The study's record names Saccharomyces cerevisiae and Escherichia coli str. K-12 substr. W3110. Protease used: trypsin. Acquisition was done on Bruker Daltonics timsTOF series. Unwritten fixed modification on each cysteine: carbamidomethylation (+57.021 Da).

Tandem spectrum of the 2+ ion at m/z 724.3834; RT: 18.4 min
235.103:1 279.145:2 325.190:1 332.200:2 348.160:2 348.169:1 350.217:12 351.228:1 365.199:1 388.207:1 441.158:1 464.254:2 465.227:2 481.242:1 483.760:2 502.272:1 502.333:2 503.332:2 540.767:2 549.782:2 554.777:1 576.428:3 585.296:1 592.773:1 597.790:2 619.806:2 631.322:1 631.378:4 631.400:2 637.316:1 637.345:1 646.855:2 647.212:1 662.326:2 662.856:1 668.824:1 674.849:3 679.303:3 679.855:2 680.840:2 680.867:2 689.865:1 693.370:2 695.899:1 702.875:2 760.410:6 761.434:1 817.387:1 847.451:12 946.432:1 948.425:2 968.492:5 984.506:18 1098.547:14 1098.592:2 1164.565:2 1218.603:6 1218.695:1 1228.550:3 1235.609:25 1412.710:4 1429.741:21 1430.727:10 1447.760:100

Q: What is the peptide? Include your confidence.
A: VLHNHSEELTLR
Estimated confidence: firm, 99%
Other possibilities: -

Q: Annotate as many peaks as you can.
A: 502.333 y4, 631.378 y5, 760.410 y6, 847.451 y7, 984.506 y8, 1098.547 y9, 549.782 y9(2+), 1235.609 y10, 674.849 y11(2+), 350.217 b3, 464.254 b4, 817.387 b7, 946.432 b8, 637.316 b11(2+), 540.767 y9-18(2+), 1447.760 parent